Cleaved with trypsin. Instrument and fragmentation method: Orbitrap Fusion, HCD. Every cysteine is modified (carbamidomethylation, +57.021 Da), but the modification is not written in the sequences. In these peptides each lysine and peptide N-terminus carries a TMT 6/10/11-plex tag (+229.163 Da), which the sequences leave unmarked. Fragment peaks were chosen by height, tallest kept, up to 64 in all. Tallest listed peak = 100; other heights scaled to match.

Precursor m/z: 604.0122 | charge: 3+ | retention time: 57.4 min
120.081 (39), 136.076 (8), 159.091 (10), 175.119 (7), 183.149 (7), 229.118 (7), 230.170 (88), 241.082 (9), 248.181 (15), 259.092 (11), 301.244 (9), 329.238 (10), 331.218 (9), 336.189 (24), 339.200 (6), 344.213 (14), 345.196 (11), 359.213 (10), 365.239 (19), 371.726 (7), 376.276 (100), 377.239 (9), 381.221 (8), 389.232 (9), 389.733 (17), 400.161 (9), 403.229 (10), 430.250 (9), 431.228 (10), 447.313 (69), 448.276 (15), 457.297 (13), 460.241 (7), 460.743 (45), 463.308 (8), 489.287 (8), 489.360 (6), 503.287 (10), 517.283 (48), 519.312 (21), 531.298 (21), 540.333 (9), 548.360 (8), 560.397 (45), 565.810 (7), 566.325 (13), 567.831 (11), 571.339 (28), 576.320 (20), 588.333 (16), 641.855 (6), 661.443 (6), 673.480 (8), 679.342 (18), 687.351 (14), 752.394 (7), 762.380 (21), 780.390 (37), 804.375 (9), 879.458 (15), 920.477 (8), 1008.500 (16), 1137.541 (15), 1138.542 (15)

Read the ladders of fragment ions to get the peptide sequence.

The precursor, m/z 604.0122 with charge state 3+, has neutral mass 1809.015 Da.

y series from the C-terminal end, starting value H2O + H+ (19.018):
y1 376.276: +357.258 = K(+229.16)
y2 447.313: +71.037 = A
y3 560.397: +113.084 = L/I
y4 673.480: +113.083 = L/I
Between the last y ion and the whole peptide (MH+): 1136.54 = residues not identified by this step

b series from the N-terminal end, starting value H+ (1.007):
b1 377.239: +376.232 = F with the terminal +229.16
b2 448.276: +71.037 = A
b3 519.312: +71.036 = A
b4 679.342: +160.030 = C(+57.02)
b5 780.390: +101.048 = T
b6 879.458: +99.068 = V
b7 1008.500: +129.042 = E
b8 1137.541: +129.041 = E

The peptide FAACTVEEILAK is the match, with a theoretical mass of 1809.011 Da. Telling L from I takes more than these masses.

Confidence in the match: secure, 99%
Ion assignments: 120.08 immonium F, 230.17 cleaved tag, 376.28 y1, 377.24 b1, 447.31 y2, 448.28 b2, 519.31 b3, 560.40 y3, 673.48 y4, 679.34 b4, 752.39 a5, 762.38 b5-H2O, 780.39 b5, 879.46 b6, 1008.50 b7, 1137.54 b8, 1138.54 b8 M+1